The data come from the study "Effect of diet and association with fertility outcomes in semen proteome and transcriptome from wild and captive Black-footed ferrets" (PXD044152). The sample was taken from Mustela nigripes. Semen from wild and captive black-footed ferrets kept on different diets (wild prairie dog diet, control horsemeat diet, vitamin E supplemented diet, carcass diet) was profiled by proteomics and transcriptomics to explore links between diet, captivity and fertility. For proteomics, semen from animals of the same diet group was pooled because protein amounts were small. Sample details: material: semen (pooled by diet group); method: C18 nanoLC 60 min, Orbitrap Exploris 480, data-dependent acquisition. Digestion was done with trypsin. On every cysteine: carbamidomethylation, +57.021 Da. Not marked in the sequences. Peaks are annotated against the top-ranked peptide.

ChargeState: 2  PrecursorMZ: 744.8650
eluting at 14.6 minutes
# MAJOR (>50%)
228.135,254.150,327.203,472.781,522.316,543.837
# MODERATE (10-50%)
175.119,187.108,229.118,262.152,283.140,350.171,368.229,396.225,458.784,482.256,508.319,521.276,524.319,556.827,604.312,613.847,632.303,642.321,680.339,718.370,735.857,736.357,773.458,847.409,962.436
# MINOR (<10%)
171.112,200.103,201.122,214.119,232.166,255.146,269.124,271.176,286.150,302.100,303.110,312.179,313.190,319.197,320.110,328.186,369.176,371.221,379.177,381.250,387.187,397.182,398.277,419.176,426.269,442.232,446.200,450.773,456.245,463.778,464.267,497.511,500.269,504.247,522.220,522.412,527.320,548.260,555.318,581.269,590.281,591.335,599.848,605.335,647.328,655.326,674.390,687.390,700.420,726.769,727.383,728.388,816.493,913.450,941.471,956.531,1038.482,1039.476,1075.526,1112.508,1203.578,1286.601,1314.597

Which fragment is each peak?
736.357: precursor-NH3^2+; 735.857: precursor-H2O^2+; 847.409: y8; 642.321: b5; 680.339: y12^2+; 175.119: y1; 962.436: y9; 718.370: y7; 1203.578: y11; 269.124: b2-NH3; 1075.526: y10; 286.150: b2; 548.260: y5; 397.182: b3-NH3; 647.328: y6; 1314.597: b12; 941.471: b8

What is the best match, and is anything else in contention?
ERQLDEAVGNMAR
Probability correct: 99%
Not ruled out: none

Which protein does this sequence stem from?
A-kinase anchor protein 4 (AKAP4, A0A8U0MUB6, Mustela putorius), residues 824 to 836.

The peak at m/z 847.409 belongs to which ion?
That peak, m/z 847.409, is y8: the last 8 residues (EAVGNMAR), charge 1+.

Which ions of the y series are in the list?
y1, y5, y6, y7, y8, y9, y10, y11 and y12.